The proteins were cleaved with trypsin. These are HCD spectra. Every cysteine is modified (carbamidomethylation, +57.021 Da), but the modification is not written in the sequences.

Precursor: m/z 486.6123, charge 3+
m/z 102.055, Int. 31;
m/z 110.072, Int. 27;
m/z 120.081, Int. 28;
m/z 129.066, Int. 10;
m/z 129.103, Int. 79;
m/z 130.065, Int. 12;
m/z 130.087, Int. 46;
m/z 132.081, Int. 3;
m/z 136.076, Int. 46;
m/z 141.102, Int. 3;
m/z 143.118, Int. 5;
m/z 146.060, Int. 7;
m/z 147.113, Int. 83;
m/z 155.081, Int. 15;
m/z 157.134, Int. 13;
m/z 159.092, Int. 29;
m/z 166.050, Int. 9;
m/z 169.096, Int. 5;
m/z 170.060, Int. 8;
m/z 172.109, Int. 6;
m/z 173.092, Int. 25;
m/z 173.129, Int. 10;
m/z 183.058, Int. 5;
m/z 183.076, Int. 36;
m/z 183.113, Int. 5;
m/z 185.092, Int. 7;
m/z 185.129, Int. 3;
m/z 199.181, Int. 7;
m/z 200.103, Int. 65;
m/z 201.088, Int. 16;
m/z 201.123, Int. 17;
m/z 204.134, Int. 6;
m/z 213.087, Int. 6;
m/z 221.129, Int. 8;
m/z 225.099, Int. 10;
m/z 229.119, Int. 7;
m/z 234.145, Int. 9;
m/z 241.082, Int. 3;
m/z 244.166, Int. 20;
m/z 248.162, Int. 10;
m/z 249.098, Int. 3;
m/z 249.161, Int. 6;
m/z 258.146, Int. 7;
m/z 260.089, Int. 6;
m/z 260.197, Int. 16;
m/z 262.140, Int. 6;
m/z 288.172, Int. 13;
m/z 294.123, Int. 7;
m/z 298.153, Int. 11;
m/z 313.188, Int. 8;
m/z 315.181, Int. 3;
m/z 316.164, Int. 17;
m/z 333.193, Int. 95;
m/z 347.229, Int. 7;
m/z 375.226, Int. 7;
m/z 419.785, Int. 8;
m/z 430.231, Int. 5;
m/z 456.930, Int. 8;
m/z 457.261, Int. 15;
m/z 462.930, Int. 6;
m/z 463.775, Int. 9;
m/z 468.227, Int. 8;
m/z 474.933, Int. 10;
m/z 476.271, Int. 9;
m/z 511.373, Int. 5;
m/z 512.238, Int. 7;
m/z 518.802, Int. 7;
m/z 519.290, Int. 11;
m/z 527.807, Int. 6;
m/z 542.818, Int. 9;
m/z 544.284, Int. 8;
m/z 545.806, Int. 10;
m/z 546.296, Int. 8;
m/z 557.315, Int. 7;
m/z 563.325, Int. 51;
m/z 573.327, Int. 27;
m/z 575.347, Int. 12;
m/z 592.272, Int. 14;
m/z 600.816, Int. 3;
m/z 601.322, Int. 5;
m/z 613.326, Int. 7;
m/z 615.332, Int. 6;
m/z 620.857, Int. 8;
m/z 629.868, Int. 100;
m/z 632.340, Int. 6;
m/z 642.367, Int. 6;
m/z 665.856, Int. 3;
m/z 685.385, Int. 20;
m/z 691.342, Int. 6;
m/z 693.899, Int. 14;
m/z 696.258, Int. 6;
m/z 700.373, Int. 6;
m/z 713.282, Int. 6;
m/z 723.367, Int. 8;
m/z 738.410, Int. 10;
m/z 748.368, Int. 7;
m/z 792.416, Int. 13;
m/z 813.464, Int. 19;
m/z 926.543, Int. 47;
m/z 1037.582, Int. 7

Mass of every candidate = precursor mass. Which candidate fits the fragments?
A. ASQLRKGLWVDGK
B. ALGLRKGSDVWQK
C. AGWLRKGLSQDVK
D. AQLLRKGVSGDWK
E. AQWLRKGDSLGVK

Answer: D
Matched ions (b and y): 3 for A, 3 for B, 3 for C, 11 for D and 4 for E.

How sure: 99%
Assignments:
| m/z | ion |
|---|---|
| 147.113 | y1 |
| 333.193 | y2 |
| 592.272 | y5 |
| 691.342 | y6 |
| 748.368 | y7 |
| 573.327 | y10²⁺ |
| 629.868 | y11²⁺ |
| 693.899 | y12²⁺ |
| 200.103 | b2 |
| 313.188 | b3 |
| 563.325 | b11²⁺ |
| 129.103 | y1-H2O |
| 130.087 | y1-NH3 |
| 315.181 | y2-H2O |
| 316.164 | y2-NH3 |
| 620.857 | y11-H2O²⁺ |
| 685.385 | y12-NH3²⁺ |
| 183.076 | b2-NH3 |
| 172.109 | a2 |
| 260.089 | int SGD |
| 511.373 | int LLRK |
| 159.092 | Imm-W |